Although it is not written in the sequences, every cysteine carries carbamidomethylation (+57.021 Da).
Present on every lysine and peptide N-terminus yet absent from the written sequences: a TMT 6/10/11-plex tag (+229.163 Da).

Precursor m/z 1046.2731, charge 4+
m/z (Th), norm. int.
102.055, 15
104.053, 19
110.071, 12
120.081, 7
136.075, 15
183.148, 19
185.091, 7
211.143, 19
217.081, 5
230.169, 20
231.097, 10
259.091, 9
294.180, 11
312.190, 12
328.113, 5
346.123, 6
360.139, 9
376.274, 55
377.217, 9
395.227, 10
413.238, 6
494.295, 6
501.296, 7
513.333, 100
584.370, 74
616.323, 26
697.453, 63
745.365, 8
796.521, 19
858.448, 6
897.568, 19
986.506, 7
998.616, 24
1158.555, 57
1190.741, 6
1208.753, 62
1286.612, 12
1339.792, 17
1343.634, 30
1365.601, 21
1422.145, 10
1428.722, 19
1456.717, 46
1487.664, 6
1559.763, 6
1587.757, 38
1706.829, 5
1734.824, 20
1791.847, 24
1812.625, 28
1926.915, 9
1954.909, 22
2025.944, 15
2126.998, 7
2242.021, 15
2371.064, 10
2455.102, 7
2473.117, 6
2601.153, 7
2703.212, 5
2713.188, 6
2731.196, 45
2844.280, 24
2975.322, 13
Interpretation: RDDEIGAGDQGLMFGYATDETEELMPLTTVLAHK
Assignment confidence: 99%
Theoretical neutral mass: 4181.0703 Da
Cleavages seen: 28 of 33
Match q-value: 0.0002
From protein: S-adenosylmethionine synthase (NEMVEDRAFT_v1g181936, A7RTZ9)
Location: 160-193
Species: Nematostella vectensis
Precursor neutral mass: 4181.063 Da
Order not fixed by the main ion series: R1-D2, G6-A7, G8-D9, T21-E22, P26-L27
Ions assigned: 376.274 = y_1, 513.333 = y_2, 584.370 = y_3, 697.453 = y_4, 796.521 = y_5, 897.568 = y_6, 998.616 = y_7, 1208.753 = y_9, 1339.792 = y_10, 501.296 = b_2, 616.323 = b_3, 745.365 = b_4, 858.448 = b_5, 986.506 = b_7, 1158.555 = b_9, 1286.612 = b_10, 1343.634 = b_11, 1456.717 = b_12, 1587.757 = b_13, 1734.824 = b_14, 1791.847 = b_15, 1954.909 = b_16, 2025.944 = b_17, 2126.998 = b_18, 2242.021 = b_19, 2371.064 = b_20, 2601.153 = b_22, 1365.601 = b_23^2, 1422.145 = b_24^2, 1487.664 = b_25^2, 1190.741 = y_9-H2O, 2455.102 = b_21-NH3, 2713.188 = b_23-NH3, 1428.722 = a_12, 1559.763 = a_13, 1706.829 = a_14, 1926.915 = a_16, 183.148 = PL-CO internal, 211.143 = PL internal, 217.081 = TD internal, 231.097 = ET internal, 259.091 = EE internal, 294.180 = PLT-H2O internal, 312.190 = PLT internal, 328.113 = TDE-H2O internal, 346.123 = TDE internal, 360.139 = ETE internal, 413.238 = PLTT internal, 102.055 = Imm-E, 104.053 = Imm-M, 110.071 = Imm-H, 120.081 = Imm-F, 136.075 = Imm-Y, 230.169 = cleaved tag

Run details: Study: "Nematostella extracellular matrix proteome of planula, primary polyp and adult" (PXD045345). The sample derives from Nematostella vectensis. Experimental condition: material: decellularized mesoglea (extracellular matrix). Protein digestion was performed with trypsin. Data were collected on Q Exactive.